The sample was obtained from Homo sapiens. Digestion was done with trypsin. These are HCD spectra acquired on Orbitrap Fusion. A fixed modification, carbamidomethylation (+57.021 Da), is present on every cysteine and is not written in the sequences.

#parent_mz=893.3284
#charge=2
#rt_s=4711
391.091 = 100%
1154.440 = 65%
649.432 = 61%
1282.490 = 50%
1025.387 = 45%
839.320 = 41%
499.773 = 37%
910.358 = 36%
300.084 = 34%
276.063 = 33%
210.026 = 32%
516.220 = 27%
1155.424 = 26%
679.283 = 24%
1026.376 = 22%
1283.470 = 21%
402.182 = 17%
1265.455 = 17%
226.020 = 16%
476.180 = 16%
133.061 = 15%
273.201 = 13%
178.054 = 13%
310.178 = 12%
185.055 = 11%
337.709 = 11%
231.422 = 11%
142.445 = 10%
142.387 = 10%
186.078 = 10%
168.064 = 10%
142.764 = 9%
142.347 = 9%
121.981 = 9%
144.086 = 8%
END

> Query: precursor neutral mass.
Applying (m/z − 1.00728) × 2 yields 1784.642 Da.

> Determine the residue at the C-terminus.
The residue is arginine (R).

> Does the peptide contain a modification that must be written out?
Yes. To report: a heavy SILAC label on R14.

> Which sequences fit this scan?
* DCDLQEDACYNCGR[Label:13C(6)15N(4)] | 99%

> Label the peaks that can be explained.
391.091: b3
1154.440: y9
1282.490: y10
1025.387: y8
839.320: y6
910.358: y7
276.063: b2
516.220: y4
679.283: y5
402.182: y3
1265.455: y10-17

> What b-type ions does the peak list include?
b2 and b3.

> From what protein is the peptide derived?
CCHC-type zinc finger nucleic acid binding protein (CNBP, P62633), residues 66 to 79.